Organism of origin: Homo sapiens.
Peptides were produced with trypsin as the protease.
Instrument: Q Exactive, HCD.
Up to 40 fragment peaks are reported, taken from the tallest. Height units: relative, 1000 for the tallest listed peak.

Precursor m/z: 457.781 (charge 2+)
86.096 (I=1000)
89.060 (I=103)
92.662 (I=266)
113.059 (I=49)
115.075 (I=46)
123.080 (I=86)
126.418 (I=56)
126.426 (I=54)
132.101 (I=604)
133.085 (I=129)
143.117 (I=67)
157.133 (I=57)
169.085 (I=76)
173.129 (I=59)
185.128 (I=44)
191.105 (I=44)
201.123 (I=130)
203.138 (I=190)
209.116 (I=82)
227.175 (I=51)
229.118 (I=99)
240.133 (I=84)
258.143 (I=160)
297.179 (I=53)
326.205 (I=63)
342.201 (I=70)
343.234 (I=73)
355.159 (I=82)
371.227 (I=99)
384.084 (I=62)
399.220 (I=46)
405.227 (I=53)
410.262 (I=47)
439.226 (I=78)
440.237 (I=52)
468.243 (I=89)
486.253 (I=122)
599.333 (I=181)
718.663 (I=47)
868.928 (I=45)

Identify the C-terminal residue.
Leucine or isoleucine, written L/I.

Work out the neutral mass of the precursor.
Neutral mass: 913.547 Da; formula: (m/z − 1.00728) × 2.

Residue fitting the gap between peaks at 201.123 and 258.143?
The peaks are 57.020 apart, matching glycine (G) with residue mass 57.021.

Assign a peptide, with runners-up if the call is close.
#1 LSGLLDLAL, high

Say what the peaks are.
* 132.101 = y1
* 203.138 = y2
* 201.123 = b2
* 258.143 = b3
* 371.227 = b4
* 599.333 = b6
* 185.128 = y2-H2O
* 240.133 = b3-H2O
* 173.129 = a2
* 343.234 = a4
* 227.175 = internal LL
* 229.118 = internal LD
* 342.201 = internal LLD
* 399.220 = internal GLLD
* 86.096 = immonium L/I